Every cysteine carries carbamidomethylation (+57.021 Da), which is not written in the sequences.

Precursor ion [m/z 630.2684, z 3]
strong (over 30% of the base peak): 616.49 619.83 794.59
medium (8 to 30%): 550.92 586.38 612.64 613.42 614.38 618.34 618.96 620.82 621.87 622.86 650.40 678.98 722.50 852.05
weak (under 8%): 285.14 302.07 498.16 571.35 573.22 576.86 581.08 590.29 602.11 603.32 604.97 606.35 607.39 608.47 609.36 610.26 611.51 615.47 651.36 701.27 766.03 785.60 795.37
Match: WDGSSGGAAGNANSSSGGHGR
Est. probability: 0.99
Calculated mass: 1887.7844 Da
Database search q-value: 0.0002
From protein: Uncharacterized protein (CHLRE_12g548350v5, A0A2K3D6E0)
Residues: 287-307
Protein's organism: Chlamydomonas reinhardtii
Measured neutral mass: 1887.783 Da
Assignments: b14++ (616.49) | y19++ (794.59) | y16++ (678.98) | y14++ (621.87) | y17++ (722.50) | y13++ (586.38) | y15++ (650.40) | y12++ (550.92) | y20++ (852.05) | y18++ (766.03) | b6+ (590.29) | b2+ (302.07)

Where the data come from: The sample was sourced from Chlamydomonas reinhardtii. Conditions of this sample: run type: fraction series; strain: UTEX 2337 (cell wall-less); material: whole cells; extract: nuclear extract (CelLytic PN kit); method: size exclusion fractionation (BioSep-SEC-s4000), Orbitrap Fusion; fraction: 27. Enzymatic digestion was performed using trypsin. Fragments were measured at unit resolution, so match them within 0.5 m/z.